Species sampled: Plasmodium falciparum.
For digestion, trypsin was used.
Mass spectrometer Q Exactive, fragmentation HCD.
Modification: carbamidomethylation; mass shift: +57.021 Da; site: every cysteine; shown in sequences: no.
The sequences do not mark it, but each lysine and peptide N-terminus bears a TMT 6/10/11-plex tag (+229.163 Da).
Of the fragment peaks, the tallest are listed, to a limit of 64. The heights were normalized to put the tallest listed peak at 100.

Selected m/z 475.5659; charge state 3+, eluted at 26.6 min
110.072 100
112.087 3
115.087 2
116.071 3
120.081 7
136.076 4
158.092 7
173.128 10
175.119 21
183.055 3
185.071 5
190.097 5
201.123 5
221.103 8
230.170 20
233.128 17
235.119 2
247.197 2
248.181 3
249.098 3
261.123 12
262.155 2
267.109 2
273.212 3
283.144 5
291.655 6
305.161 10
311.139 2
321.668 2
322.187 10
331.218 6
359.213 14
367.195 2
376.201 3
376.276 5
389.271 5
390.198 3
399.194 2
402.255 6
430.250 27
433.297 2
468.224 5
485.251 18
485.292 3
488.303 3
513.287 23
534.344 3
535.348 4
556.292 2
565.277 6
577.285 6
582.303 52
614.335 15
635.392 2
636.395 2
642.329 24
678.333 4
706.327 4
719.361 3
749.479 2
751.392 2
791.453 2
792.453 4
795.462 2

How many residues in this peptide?
Residues: 9.

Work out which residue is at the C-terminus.
Arginine, i.e. R.

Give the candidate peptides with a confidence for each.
{"EAM(+15.99)EHPYFR": 0.99}

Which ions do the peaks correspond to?
immonium H at 110.072; immonium R-NH3 at 112.087; immonium F at 120.081; immonium Y at 136.076; y1-NH3+ at 158.092; y1+ at 175.119; tag ion at 230.170; int(PY-CO) at 233.128; int(HP) at 235.119; int(EH-H2O) at 249.098; int(PY) at 261.123; int(EH) at 267.109; y4-NH3++ at 283.144; y4++ at 291.655; y2-NH3+ at 305.161; int(YF) at 311.139; y2+ at 322.187; a1+ at 331.218; b1+ at 359.213; a2+ at 402.255; b2+ at 430.250; y3-NH3+ at 468.224; y3+ at 485.251; b3-CH4SO+ at 513.287; y4-NH3+ at 565.277; b3+ at 577.285; y4+ at 582.303; b4-CH4SO+ at 642.329; a4+ at 678.333; b4+ at 706.327; y5+ at 719.361

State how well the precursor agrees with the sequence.
Computed m/z 475.5659, giving +0.1 ppm error.

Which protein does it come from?
non-specific serine/threonine protein kinase (PF3D7_1108400, Q8IIR9), residues 321 to 329.